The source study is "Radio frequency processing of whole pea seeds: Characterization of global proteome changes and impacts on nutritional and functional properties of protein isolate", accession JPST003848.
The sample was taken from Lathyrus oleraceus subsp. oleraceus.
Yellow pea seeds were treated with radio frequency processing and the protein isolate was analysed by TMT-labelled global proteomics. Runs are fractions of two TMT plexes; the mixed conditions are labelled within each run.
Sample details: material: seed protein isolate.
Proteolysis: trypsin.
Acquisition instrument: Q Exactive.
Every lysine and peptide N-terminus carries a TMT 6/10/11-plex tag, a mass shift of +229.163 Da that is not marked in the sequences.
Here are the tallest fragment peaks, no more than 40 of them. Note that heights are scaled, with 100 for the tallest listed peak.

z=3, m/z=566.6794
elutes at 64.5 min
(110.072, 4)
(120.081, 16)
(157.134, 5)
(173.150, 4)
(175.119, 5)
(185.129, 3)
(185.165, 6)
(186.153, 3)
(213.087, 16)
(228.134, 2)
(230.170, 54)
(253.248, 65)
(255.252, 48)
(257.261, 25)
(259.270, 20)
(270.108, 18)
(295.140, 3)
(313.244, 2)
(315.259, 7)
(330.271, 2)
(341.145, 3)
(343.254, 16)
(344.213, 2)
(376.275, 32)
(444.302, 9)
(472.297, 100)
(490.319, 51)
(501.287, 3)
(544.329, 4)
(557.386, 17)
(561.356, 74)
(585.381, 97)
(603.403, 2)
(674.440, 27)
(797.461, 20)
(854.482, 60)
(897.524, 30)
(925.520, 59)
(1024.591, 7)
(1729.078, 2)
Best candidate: LEIPDGAVIANK (99%)
PTMs: only the fixed ones
Elemental formula: C71[13C]8H134N16[15N]2O22
Theoretical neutral mass: 1697.0129 Da
Error: +2.0 ppm
Share of listed intensity explained: 77%
Backbone bonds with an ion: 10 of 11
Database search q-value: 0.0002
Protein match: UTP--glucose-1-phosphate uridylyltransferase (KIW84_021447, A0A9D4Y9Y0)
Protein positions: 452-463
Taxon: Pisum sativum
Ion assignments: {"472.30": "b2", "585.38": "b3", "561.36": "y3", "854.48": "b6", "925.52": "b7", "230.17": "whole tag", "490.32": "y2", "376.28": "y1", "897.52": "a7", "674.44": "y4", "797.46": "b5", "270.11": "int(PDG)", "557.39": "a3", "213.09": "int(PD)", "343.25": "b1", "444.30": "a2", "1024.59": "b8", "315.26": "a1", "157.13": "int(IA-CO)", "544.33": "y3-NH3", "185.13": "int(IA)", "341.15": "int(PDGA)", "228.13": "int(GAV)"}